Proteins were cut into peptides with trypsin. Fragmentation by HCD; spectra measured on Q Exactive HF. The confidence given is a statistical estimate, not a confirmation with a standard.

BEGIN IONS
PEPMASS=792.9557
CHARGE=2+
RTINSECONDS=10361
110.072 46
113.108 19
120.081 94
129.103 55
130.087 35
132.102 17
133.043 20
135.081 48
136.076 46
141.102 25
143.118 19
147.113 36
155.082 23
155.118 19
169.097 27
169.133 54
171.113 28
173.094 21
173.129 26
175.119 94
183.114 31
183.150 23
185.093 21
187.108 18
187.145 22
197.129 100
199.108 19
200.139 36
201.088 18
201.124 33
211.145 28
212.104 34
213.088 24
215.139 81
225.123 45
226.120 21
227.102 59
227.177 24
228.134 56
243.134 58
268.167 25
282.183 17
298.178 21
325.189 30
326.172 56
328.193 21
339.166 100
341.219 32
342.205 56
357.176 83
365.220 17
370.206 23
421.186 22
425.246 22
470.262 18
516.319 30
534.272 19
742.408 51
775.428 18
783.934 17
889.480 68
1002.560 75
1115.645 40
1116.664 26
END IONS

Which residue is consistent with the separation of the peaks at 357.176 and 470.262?
The separation is 113.086, consistent with leucine or isoleucine (L/I) at residue mass 113.084.

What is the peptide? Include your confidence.
ELNLLLFPEVLER - 0.99

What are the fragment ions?
120.081 (imm. F), 175.119 (y1), 215.139 (a2), 225.123 (b2-H2O), 243.134 (b2), 326.172 (internal PEV), 339.166 (b3-H2O), 341.219 (internal LNL), 357.176 (b3), 470.262 (b4), 516.319 (y4), 742.408 (y6), 889.480 (y7), 1002.560 (y8), 1115.645 (y9)

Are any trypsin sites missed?
Missed cleavages: none.

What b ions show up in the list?
b2, b3 and b4.